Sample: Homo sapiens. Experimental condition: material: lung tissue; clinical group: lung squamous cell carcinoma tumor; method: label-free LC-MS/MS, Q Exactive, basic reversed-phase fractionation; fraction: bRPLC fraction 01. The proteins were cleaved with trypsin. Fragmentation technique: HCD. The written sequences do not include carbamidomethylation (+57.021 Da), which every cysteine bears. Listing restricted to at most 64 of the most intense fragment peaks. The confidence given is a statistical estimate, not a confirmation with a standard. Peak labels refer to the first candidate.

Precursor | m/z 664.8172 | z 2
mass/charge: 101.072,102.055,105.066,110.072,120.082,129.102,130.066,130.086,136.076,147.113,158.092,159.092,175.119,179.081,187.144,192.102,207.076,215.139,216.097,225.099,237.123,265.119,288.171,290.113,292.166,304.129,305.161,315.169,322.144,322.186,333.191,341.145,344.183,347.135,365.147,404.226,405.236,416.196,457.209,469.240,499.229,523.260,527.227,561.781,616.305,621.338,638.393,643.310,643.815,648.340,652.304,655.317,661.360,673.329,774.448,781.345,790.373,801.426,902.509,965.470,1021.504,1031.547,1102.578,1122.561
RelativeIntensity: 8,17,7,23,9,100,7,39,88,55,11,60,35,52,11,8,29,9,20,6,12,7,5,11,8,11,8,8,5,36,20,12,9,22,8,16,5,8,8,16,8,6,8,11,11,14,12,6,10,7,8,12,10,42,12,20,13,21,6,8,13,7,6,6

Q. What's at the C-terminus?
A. K, lysine.

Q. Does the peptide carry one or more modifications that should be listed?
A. Yes. Modification entry: carbamylation on the N-terminus.

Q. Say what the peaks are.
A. 129.102: y1-18; 130.086: y1-17; 136.076: imm Y; 147.113: y1; 159.092: imm W; 179.081: a1; 207.076: b1; 290.113: b2-18; 292.166: internal YK; 333.191: y2; 341.145: internal GPDA; 347.135: b3-18; 365.147: b3; 404.226: y3; 561.781: y10(2+); 616.305: y5; 655.317: y6-18; 673.329: y6; 801.426: y7; 1021.504: y9; 1122.561: y10

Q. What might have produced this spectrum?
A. (carb)-YTGYKGPDAWK
Confidence in the match: 0.99